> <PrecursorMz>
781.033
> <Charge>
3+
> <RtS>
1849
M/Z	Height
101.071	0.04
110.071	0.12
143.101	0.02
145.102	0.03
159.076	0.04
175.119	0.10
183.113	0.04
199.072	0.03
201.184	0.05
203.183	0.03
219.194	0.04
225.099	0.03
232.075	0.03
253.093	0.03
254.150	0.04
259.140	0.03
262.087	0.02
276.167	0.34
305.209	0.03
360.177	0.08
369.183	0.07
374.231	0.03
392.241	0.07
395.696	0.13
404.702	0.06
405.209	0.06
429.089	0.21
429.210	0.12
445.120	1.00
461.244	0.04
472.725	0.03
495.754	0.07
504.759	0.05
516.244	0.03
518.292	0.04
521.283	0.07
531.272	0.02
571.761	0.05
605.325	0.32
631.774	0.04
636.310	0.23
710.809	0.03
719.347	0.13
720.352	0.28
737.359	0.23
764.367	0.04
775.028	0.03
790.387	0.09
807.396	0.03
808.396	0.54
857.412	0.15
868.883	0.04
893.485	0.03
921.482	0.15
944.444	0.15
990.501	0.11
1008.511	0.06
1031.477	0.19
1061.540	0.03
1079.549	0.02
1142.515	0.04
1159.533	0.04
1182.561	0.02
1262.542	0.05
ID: [iTRAQ8plex]-SEDTALSACQSSHDSLETR, probability 99%
Matched intensity: 67%
Source protein: Similar to sphingosine kinase type 1-interacting protein (Predicted) (Sphkap, A6JWC2)
Position in protein: 1498-1516
Neutral mass: 2340.077 Da
Order not shown by the fragments: none
Ions assigned:
* 101.071 = immonium Q
* 110.071 = immonium H
* 159.076 = SA internal
* 175.119 = y1
* 225.099 = SH internal
* 232.075 = CQ internal
* 253.093 = HD internal
* 259.140 = y2-NH3
* 262.087 = SAC internal
* 276.167 = y2
* 305.209 = cleaved tag
* 392.241 = b1
* 405.209 = y3
* 429.210 = y7 2+
* 472.725 = y8 2+
* 516.244 = y9 2+
* 518.292 = y4
* 521.283 = b2
* 571.761 = y10-NH3 2+
* 605.325 = y5
* 631.774 = y11 2+
* 636.310 = b3
* 710.809 = y13 2+
* 719.347 = b4-H2O
* 720.352 = y6
* 737.359 = b4
* 775.028 = precursor-H2O 3+
* 790.387 = b5-H2O
* 808.396 = b5
* 857.412 = y7
* 868.883 = b14 2+
* 893.485 = a6
* 921.482 = b6
* 944.444 = y8
* 990.501 = b7-H2O
* 1008.511 = b7
* 1031.477 = y9
* 1061.540 = b8-H2O
* 1079.549 = b8
* 1142.515 = y10-NH3
* 1159.533 = y10
* 1182.561 = b9
* 1262.542 = y11

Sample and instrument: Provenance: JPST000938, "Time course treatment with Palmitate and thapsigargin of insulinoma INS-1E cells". The origin of the sample is Rattus rattus. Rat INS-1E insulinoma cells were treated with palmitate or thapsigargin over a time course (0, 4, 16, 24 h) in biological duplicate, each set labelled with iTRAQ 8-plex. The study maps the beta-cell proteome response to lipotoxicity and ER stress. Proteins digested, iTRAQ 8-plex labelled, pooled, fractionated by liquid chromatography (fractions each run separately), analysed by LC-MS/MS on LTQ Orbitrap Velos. The digest was prepared with trypsin. Instrument: LTQ Orbitrap Velos, HCD.